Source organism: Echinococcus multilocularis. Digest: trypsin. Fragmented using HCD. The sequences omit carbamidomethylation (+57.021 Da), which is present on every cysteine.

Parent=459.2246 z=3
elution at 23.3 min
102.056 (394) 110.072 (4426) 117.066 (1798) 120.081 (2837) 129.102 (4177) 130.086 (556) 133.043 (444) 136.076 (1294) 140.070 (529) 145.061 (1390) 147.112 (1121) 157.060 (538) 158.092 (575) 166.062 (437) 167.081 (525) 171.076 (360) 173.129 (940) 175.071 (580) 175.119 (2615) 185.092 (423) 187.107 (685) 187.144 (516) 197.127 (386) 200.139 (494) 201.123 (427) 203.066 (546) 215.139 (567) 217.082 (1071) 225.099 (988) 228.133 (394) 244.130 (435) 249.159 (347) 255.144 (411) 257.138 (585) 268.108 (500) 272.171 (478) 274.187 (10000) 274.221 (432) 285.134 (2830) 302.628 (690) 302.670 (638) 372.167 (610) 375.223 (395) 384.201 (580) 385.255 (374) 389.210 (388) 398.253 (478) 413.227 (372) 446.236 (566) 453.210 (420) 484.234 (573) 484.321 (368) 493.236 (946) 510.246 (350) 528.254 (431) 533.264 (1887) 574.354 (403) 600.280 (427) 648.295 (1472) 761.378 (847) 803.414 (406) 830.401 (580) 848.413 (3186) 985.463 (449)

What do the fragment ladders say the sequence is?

The precursor ion (m/z 459.2246, charge 3+) has a neutral mass of 1374.652 Da.

y series read C-terminus first; origin at water plus a proton (19.018):
y1 175.119: +156.101 = R
y2 274.187: +99.068 = V
y3 389.210: +115.023 = D
y4 446.236: +57.026 = G
y5 533.264: +87.028 = S
y6 648.295: +115.031 = D
y7 761.378: +113.083 = L/I
y8 848.413: +87.035 = S
y9 985.463: +137.050 = H
Step from the final y ion to the whole peptide (MH+): 390.20 = a gap that this step does not resolve

b series from the N-terminal end, starting value H+ (1.007):
b2 145.061: +144.054 = tentatively G + S, order unknown
b3 244.130: +99.069 = V
b5 528.254: +284.124 = tentatively F + H, order unknown

b 244.130 plus y 985.463 differs from the neutral mass plus two protons by 147.07 = F

The steps fix {144.054}VFHSLDSGDVR, where a mass stands for residues that they leave open. Mass does not tell L from I, so L stands for either.

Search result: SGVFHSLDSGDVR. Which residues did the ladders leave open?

- SG: calculated 144.053, observed 144.054
The whole peptide comes to 1374.653 Da, against 1374.652 measured.

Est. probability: 0.99
What each peak is:
y1	175.119
y2	274.187
y3	389.210
y4	446.236
y5	533.264
y6	648.295
y7	761.378
y8	848.413
y9	985.463
y9^2	493.236
b2	145.061
b3	244.130
b5	528.254
y1-NH3	158.092
y8-H2O	830.401
y9-H2O^2	484.234
b5-H2O	510.246
a2	117.066
internal-SL-CO	173.129
internal-DS-CO	175.071
internal-SL	201.123
internal-DS	203.066
internal-HS	225.099
internal-FH-CO	257.138
internal-FH	285.134
internal-FHS	372.167
internal-VFH	384.201
internal-HSLD	453.210
Imm-H	110.072
Imm-F	120.081